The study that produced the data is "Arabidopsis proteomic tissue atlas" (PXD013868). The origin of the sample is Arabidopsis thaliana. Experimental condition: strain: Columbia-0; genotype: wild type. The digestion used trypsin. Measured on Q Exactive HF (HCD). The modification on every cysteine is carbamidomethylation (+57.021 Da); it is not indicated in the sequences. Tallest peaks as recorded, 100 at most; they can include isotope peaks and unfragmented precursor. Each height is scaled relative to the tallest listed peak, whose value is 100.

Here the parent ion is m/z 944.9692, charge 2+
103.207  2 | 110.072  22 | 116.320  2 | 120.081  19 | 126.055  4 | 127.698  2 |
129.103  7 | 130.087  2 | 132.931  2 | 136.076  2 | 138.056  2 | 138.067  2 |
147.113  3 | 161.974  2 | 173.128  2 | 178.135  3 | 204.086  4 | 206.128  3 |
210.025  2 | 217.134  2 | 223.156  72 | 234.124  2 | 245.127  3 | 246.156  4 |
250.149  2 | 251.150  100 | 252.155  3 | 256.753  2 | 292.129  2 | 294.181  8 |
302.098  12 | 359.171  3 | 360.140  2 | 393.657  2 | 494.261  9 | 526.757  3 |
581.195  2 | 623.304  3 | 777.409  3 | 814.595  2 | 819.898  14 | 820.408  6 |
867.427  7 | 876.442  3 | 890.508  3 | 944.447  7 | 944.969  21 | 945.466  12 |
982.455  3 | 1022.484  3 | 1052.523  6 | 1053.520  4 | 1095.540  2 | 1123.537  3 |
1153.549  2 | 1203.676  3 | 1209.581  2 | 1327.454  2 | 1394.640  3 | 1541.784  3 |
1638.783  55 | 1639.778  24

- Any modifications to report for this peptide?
  Modifications to report: none.

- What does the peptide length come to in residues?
  Number of residues: 16.

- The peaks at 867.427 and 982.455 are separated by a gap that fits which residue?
  Peak-to-peak difference 115.028; matches aspartate (D), residue mass 115.027.

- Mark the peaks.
  b2 at 251.150 | a2 at 223.156 | y14 at 1638.783 | y14 isotope at 1639.778 | immonium H at 110.072 | prec(2+) at 944.969 | immonium F at 120.081 | y14(2+) at 819.898 | prec(2+) isotope at 945.466 | y4 at 494.261 | y2 at 294.181 | y7 at 867.427 | y1-18 at 129.103 | y8 at 982.455 | y15(2+) at 876.442 | b2 isotope at 252.155 | y1 at 147.113 | internal-PFN at 359.171 | internal-PF at 245.127 | y5 at 623.304 | y1-17 at 130.087 | internal-PF-28 at 217.134 | y10 at 1209.581 | y9 at 1095.540 | b10 at 1153.549

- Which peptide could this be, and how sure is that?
  HLPFNANIDMLEAEFK
Assignment confidence: 99%
Alternative assignments: none close

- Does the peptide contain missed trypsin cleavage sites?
  Count: 0.

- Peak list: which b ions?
  b2 and b10.

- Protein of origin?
  RNA-binding protein-like (Q9FJK5), residues 328 to 343 (other genes whose proteins hold it: 3).